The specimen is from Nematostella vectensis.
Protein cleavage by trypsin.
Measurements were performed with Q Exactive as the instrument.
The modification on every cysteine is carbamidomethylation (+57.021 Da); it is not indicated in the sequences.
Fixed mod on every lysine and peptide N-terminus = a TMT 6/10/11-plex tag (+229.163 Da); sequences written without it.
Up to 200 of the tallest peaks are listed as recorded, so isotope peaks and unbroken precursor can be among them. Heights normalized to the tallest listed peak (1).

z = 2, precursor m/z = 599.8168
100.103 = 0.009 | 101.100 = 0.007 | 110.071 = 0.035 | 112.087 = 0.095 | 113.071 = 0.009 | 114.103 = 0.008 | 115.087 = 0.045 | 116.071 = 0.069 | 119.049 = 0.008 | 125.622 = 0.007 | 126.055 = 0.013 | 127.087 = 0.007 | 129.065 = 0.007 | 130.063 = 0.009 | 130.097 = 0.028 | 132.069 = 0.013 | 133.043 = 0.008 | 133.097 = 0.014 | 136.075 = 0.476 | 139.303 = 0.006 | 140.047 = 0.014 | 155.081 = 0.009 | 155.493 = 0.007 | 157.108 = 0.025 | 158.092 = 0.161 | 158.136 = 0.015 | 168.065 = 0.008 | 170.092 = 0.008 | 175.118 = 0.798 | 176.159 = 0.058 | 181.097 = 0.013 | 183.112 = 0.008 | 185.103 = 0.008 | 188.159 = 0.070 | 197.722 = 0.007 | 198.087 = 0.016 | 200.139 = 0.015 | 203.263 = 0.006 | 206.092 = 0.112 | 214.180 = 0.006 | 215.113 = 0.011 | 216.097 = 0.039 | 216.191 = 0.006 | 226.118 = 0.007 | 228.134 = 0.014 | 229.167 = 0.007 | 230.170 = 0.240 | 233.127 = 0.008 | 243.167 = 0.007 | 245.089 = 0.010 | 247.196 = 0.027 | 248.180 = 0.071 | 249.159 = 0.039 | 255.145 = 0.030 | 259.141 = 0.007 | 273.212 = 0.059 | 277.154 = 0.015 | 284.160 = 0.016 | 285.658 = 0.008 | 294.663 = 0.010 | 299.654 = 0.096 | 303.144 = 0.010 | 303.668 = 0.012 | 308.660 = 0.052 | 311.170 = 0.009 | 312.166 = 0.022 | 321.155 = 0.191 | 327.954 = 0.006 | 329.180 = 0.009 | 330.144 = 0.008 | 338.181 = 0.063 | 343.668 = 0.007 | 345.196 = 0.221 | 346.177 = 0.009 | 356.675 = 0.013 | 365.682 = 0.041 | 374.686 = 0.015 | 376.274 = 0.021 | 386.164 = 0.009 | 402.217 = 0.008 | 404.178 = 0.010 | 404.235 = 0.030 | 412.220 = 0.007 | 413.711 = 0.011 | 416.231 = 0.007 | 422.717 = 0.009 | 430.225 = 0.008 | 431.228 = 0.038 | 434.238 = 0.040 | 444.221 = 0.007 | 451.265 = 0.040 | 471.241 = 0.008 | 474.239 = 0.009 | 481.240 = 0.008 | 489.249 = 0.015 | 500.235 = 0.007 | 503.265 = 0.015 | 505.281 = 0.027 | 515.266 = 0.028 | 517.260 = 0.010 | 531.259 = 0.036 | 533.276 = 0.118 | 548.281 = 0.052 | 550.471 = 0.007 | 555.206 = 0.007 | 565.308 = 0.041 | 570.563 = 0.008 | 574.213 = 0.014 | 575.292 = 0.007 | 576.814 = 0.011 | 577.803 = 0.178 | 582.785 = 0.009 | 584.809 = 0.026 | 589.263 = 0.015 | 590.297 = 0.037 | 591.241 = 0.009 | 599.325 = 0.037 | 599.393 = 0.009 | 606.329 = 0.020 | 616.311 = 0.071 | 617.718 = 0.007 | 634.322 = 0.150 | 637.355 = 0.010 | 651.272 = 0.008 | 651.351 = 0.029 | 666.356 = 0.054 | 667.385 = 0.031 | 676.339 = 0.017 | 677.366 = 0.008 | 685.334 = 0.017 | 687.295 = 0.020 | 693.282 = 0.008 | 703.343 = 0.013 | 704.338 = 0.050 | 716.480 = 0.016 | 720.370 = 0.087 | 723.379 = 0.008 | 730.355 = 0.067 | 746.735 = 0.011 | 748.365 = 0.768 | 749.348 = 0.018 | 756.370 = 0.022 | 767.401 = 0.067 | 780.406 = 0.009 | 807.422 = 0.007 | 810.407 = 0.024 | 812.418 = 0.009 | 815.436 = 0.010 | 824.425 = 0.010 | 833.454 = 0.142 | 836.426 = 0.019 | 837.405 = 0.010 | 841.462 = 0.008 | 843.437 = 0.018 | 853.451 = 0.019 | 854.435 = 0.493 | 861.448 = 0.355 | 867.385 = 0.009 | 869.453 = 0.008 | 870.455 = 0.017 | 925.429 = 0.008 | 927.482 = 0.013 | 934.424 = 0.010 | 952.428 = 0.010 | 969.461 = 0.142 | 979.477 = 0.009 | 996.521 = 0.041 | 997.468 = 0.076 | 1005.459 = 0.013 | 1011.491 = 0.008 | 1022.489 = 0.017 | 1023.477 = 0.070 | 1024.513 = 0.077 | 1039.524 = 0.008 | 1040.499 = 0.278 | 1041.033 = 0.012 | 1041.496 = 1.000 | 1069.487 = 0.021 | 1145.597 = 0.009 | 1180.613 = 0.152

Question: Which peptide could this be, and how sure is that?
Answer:
#1 DSTTNLYR 0.99

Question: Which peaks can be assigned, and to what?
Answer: imm R-NH3 at 112.087; imm Y at 136.075; y1-H2O at 157.108; y1-NH3 at 158.092; y1 at 175.118; internal-TN-H2O at 198.087; internal-NL-CO at 200.139; internal-TN at 216.097; internal-NL at 228.134; whole tag at 230.170; internal-LY-CO at 249.159; internal-LY at 277.154; internal-TNL-H2O at 311.170; y2-NH3 at 321.155; internal-TNL at 329.180; y2 at 338.181; b1 at 345.196; internal-STTN at 404.178; a2 at 404.235; y3-NH3 at 434.238; y3 at 451.265; a3 at 505.281; b3-H2O at 515.266; b3 at 533.276; y4-NH3 at 548.281; y4 at 565.308; a4 at 606.329; b4-H2O at 616.311; b4 at 634.322; y5 at 666.356; a5 at 720.370; b5-H2O at 730.355; b5 at 748.365; y6 at 767.401; a6 at 833.454; y7-H2O at 836.426; y7-NH3 at 837.405; b6-H2O at 843.437; y7 at 854.435; b6 at 861.448; a7 at 996.521; b7 at 1024.513